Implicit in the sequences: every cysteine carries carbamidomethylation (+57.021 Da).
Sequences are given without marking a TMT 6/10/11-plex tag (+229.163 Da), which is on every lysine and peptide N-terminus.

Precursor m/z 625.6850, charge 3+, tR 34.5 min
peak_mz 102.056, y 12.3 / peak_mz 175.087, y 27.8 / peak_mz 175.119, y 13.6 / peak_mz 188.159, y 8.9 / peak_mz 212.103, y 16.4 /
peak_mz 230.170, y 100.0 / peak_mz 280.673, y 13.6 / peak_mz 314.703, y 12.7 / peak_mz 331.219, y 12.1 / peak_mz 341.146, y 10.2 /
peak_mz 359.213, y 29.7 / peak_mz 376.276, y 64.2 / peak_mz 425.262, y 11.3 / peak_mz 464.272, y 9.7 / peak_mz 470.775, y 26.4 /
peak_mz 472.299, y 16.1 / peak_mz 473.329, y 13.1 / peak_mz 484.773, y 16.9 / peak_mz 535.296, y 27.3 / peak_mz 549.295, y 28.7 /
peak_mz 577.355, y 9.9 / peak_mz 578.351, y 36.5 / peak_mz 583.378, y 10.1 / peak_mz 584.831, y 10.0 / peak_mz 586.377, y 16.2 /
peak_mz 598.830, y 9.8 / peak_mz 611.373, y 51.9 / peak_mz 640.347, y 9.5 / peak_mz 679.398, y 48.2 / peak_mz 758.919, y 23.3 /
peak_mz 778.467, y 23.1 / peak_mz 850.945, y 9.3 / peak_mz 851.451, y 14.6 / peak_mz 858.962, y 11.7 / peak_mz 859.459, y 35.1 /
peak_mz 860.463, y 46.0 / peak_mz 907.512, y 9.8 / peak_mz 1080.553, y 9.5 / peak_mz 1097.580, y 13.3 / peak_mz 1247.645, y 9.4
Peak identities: 376.28 (y1), 578.35 (y2), 679.40 (y3), 778.47 (y4), 907.51 (y5), 1247.65 (y8), 758.92 (y10²⁺), 359.21 (b1), 472.30 (b2), 314.70 (b3²⁺), 484.77 (b6²⁺), 1097.58 (b7), 549.30 (b7²⁺), 598.83 (b8²⁺), 611.37 (b3-NH3), 1080.55 (b7-NH3), 640.35 (b9-H2O²⁺), 331.22 (a1), 212.10 (internal PN), 341.15 (internal PNE), 102.06 (imm. E), 230.17 (tag ion)
Peptide call: ELRPNEEVTW(+15.99)K
Assignment confidence: 90%
Modifications: oxidation on W10
Chemical formula: C78[13C]8H137N19[15N]2O25
Calculated mass: 1874.0304 Da
Error: +1.5 ppm
Matched intensity: 64%
Cleavages seen: 8 of 10
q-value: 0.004
Protein match: NADH dehydrogenase [ubiquinone] 1 beta subcomplex subunit 1 (Ndufb1, P0DN34)
Protein positions: 47-57
Protein's organism: Mus musculus
Precursor neutral mass: 1874.033 Da

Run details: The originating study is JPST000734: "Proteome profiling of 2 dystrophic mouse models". The sample material stems from Mus musculus. The sample: strain: C57BL/6 background; material: tibialis anterior muscle; health: mixed: healthy and Duchenne muscular dystrophy models; time: 16 weeks of age; multiplexed genotypes: wild type, mdx, mdx52 (3 mice each); fraction: IEF fraction 62. Digestion of the proteins employed trypsin. Fragmentation: HCD; instrument: Q Exactive.